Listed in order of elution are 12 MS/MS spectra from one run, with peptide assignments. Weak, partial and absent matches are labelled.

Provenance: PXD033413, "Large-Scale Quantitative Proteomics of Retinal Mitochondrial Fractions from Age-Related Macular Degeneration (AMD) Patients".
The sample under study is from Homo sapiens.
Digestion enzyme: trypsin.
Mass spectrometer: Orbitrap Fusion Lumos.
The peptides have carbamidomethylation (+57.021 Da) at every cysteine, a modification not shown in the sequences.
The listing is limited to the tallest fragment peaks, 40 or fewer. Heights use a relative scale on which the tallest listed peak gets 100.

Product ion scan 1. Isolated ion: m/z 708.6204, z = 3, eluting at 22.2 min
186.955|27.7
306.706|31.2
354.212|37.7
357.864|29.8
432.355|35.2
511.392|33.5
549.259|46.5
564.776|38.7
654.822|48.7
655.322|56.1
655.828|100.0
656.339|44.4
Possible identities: unassigned

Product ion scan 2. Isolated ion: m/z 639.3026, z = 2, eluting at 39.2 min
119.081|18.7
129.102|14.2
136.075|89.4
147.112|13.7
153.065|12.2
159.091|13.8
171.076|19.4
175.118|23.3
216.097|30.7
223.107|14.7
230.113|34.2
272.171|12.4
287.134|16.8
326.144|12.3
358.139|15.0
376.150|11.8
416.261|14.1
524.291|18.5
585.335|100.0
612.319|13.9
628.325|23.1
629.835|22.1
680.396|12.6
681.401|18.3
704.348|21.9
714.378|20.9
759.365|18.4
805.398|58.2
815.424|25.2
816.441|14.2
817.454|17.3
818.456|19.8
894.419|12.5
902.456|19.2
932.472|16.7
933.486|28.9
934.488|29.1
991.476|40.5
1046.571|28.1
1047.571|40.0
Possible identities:
1) Q(-nh3)TYSTEPNNLK	low, 50%
2) none of these	low, 50%
Peak assignments:
y1-H2O 129.102
immonium Y 136.075
y1 147.112
int PNN 326.144
b3-H2O 358.139
b3 376.150
y5 585.335
y6 714.378
y7 815.424
y8 902.456

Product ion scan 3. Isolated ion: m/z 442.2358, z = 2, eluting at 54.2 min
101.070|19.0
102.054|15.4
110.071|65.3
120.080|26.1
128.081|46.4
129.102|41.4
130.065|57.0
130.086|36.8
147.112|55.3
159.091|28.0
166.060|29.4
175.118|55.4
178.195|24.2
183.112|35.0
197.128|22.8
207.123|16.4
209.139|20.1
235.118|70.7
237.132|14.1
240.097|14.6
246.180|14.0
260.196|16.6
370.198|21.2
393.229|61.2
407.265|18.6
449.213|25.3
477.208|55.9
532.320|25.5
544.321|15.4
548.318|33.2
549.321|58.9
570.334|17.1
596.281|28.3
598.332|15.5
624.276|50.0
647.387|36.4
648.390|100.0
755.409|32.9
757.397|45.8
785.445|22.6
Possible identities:
1) (pyro)-EVEHFLK	medium, 65%
2) none of these	very low, 35%
Peak assignments:
immonium E 102.054
immonium H 110.071
immonium F 120.080
y1-H2O 129.102
y1-NH3 130.086
y1 147.112
a2 183.112
y2 260.196
y3 407.265
a4 449.213
b4 477.208
y4 544.321
a5 596.281
b5 624.276
y6-NH3 755.409

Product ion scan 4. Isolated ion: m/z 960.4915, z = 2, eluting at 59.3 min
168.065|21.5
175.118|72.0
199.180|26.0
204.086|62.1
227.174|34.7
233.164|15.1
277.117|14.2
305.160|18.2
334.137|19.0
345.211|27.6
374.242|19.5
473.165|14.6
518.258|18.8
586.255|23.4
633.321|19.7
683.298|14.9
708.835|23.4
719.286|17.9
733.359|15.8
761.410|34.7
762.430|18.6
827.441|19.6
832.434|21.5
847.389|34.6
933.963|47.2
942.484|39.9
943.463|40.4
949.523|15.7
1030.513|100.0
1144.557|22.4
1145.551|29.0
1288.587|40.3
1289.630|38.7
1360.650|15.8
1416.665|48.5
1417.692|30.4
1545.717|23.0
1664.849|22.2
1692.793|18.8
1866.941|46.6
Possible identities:
1) ILFQNTGRAWEDLEAR with an M+1 precursor	low, 55%
2) none of these	low, 45%
Peak assignments:
y1 175.118
a2 199.180
b2 227.174
b3 374.242
y9 1145.551
y12 1417.692
y13 1545.717
y14 1692.793

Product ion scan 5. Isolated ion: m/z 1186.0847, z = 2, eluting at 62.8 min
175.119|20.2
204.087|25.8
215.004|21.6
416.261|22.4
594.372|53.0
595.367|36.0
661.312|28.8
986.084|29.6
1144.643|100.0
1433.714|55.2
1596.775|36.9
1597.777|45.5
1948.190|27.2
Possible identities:
1) TLTETDLYCEPPEVQPPPKR with an M+1 precursor	fairly high, 90%
Peak assignments:
y1 175.119
y5 594.372
b6 661.312
y10 1144.643
y12 1433.714
y13 1596.775
y13 isotope 1597.777

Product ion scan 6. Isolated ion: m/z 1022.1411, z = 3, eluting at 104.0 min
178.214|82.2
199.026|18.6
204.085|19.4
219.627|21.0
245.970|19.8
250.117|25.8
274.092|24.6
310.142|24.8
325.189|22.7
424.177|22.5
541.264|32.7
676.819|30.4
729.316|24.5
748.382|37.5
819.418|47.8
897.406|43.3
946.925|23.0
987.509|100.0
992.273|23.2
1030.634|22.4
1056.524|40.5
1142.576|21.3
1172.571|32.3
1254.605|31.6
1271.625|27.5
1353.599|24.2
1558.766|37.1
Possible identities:
1) NYGSPINPSEIVPETNPTS(ph)PAADGTQVTK	fairly high, 85%
2) none of these	very low, 15%
Peak assignments:
a2 250.117
int PIN 325.189
y13++ 676.819
b7-NH3 729.316
y7 748.382
y8 819.418
y17++ 897.406
y18++ 946.925
y10 987.509
y11-H3PO4 1056.524
b11 1172.571
b12-NH3 1254.605
b12 1271.625

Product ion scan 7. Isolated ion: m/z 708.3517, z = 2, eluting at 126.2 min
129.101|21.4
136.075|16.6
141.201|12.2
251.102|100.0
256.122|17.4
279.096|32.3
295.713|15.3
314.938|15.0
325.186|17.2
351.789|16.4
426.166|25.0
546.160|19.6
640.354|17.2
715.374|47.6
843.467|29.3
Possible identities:
1) DYFFKPPINQF	fairly high, 85%
2) none of these	very low, 15%
Peak assignments:
immonium Y 136.075
a2 251.102
b2 279.096
int PIN 325.186
b3 426.166
y6 715.374
y7 843.467

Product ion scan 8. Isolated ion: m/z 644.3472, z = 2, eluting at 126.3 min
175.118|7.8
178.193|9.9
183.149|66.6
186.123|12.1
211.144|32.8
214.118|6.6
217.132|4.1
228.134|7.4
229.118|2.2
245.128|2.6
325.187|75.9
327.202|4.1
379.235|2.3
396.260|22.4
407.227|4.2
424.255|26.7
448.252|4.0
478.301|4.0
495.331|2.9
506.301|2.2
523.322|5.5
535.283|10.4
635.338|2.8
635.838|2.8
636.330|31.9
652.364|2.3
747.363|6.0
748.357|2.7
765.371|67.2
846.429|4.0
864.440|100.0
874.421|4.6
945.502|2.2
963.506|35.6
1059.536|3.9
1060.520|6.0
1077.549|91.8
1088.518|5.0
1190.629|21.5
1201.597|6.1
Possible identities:
1) PLNVVETSSSVR	high, 99%
Peak assignments:
y1 175.118
a2 183.149
int NV-CO 186.123
b2 211.144
int NV 214.118
int LN 228.134
int VE 229.118
b3 325.187
int LNV 327.202
a4 396.260
b4-NH3 407.227
b4 424.255
y4 448.252
a5 495.331
b5-NH3 506.301
b5 523.322
y5 535.283
precursor-H2O++ 635.338
precursor-NH3++ 635.838
y6 636.330
b6 652.364
y7-H2O 747.363
y7 765.371
y8-H2O 846.429
y8 864.440
y9-H2O 945.502
y9 963.506
y10-H2O 1059.536
y10-NH3 1060.520
y10 1077.549
y11 1190.629

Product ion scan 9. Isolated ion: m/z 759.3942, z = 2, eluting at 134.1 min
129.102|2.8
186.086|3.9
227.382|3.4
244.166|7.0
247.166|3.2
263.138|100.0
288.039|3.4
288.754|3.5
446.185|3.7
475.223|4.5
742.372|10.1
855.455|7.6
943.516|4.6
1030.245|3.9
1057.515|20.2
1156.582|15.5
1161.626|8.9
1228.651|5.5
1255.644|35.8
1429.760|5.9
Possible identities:
1) KAQDEGLLSDVVPF	fairly high, 90%
Peak assignments:
y2 263.138
b7 742.372
b8 855.455
b10 1057.515
b11 1156.582
b12 1255.644

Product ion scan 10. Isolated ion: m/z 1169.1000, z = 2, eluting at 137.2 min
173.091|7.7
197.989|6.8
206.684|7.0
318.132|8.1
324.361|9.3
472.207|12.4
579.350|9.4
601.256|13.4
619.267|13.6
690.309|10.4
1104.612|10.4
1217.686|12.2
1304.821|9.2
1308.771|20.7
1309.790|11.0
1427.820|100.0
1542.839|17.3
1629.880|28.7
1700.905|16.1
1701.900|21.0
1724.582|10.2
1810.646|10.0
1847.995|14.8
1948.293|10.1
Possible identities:
1) TATESFASDPILYRPVAVALDT	fairly high, 90%
Peak assignments:
b2 173.091
b5-H2O 472.207
b6-H2O 619.267
b7-H2O 690.309
y10 1104.612
y11 1217.686
y13 1427.820
y14 1542.839
y15 1629.880
y16 1700.905
y16 isotope 1701.900
y17 1847.995

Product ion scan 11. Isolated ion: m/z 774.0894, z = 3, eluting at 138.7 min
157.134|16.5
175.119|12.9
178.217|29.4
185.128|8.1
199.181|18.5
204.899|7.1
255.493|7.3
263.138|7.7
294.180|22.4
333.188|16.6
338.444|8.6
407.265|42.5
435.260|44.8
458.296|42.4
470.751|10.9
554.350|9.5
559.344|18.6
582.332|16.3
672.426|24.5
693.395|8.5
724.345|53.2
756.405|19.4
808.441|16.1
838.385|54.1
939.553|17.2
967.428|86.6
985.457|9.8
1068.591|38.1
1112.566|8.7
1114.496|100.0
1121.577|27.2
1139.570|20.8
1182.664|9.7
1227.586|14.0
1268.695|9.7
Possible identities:
1) AIFLHPEPFSIEN(-nh3)GLLTPTLK	medium, 70%
2) none of these	very low, 30%
Peak assignments:
a2 157.134
b2 185.128
y4 458.296
y5 559.344
b5 582.332
y6 672.426
b7 808.441
y9 939.553
y10 1068.591
b10-H2O 1121.577
b10 1139.570
y12 1268.695

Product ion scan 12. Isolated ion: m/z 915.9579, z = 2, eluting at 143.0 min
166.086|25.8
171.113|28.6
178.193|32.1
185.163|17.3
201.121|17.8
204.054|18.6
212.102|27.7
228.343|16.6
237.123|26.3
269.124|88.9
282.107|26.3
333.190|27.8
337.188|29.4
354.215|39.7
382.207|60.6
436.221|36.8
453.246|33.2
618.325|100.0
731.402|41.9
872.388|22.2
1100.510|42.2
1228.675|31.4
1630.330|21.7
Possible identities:
1) GIEAGSEDIDILPNGLAF	fairly high, 90%
Peak assignments:
y1 166.086
b2 171.113
y2 237.123
int PNG 269.124
int LPNG 382.207
int PNGLA 453.246
y6 618.325
y7 731.402
b11 1100.510